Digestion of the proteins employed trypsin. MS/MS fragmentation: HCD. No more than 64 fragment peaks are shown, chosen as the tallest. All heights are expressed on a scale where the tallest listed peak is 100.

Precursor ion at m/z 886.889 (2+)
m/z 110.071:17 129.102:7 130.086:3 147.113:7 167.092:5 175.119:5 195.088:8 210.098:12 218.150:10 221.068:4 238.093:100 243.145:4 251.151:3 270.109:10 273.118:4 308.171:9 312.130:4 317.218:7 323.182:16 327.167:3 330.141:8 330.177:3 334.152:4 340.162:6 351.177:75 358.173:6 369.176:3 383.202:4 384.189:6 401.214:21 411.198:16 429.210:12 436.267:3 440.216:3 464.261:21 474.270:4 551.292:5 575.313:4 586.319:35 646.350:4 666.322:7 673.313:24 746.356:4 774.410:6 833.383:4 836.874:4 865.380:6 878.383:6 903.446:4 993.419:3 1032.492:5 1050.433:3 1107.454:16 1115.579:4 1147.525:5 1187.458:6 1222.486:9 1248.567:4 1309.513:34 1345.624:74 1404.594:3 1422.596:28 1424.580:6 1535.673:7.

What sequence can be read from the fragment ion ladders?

Charge 2+ and m/z 886.889 put the neutral mass of the precursor at 1771.763 Da.

y ions read from the C-terminal end; the starting point is water plus a proton (19.018):
y1 147.113: +128.095 = K
y2 218.150: +71.037 = A
y3 317.218: +99.068 = V
y ion 586.319: +269.101 = a gap of unknown composition
y ion 746.356: +160.037 = C(+57.02)
y ion 833.383: +87.027 = S
y ion 993.419: +160.036 = C(+57.02)
y ion 1050.433: +57.014 = G
y ion 1107.454: +57.021 = G
y ion 1222.486: +115.032 = D
y ion 1309.513: +87.027 = S
y ion 1422.596: +113.083 = L/I
y ion 1535.673: +113.077 = L/I
Delta (MH+ - last y): 237.10 = a gap of unknown composition

b-ion ladder, read starting at the N-terminus, from a single proton (1.007):
b ion 238.093: +237.086 = a gap of unknown composition
b ion 351.177: +113.084 = L/I
b ion 464.261: +113.084 = L/I
b ion 551.292: +87.031 = S
b ion 666.322: +115.030 = D
b ion 1187.458: +521.136 = a gap of unknown composition

Partial sequence: {237.086}LLSDGGC[Carbamidomethyl]SC[Carbamidomethyl]{269.101}VAK. I and L are not distinguished.

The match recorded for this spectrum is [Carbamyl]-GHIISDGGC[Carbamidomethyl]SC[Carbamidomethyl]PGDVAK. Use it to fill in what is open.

The gap of 237.086 is [Carbamyl]-GH, calculated 237.086.
The gap of 269.101 is PGD, calculated 269.101.
Total: 1771.762 Da calculated, 1771.763 Da from the precursor.

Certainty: high, 99%
Interpreted peaks: y1 (147.113) | y2 (218.150) | y3 (317.218) | y6 (586.319) | y7 (746.356) | y8 (833.383) | y9 (993.419) | y10 (1050.433) | y11 (1107.454) | y12 (1222.486) | y13 (1309.513) | y14 (1422.596) | y15 (1535.673) | y16^2+ (836.874) | b2 (238.093) | b3 (351.177) | b4 (464.261) | b5 (551.292) | b6 (666.322) | b11 (1187.458) | y1-H2O (129.102) | y1-NH3 (130.086) | y14-H2O (1404.594) | a2 (210.098) | a3 (323.182) | a4 (436.267) | parent-NH3^2+ (878.383) | internal-HI (251.151) | internal-PGD (270.109) | internal-PGDV (369.176) | internal-PGDVA (440.216) | imm H (110.071)